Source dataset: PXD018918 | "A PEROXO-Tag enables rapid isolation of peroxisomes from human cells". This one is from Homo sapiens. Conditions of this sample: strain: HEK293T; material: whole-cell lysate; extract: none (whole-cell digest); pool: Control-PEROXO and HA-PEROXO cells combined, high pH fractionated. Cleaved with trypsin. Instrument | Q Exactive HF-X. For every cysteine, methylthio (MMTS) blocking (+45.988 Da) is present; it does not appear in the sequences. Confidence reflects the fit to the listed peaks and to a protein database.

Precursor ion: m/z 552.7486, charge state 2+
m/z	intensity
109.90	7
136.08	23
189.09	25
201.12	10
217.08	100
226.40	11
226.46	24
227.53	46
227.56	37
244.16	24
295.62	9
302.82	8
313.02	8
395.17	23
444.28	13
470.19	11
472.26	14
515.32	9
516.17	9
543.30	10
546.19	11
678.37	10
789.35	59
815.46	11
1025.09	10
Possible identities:
1. SEVPCAPMPK: 99%
Mods: only the fixed ones
Chemical formula: C46H77N11O14S3
Calculated monoisotopic mass: 1103.4814 Da
Precursor mass error: +1.2 ppm
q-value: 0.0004
Taxon: Homo sapiens
Measured neutral mass: 1103.483 Da
Stretches of unproven order: S1-E2, P4-C5, P7-M8, P9-K10
Peaks accounted for: 189.09 a2 | 217.08 b2 | 244.16 y2 | 395.17 y7^2+ | 472.26 y4 | 543.30 y5 | 546.19 internal-PCAPM | 789.35 y7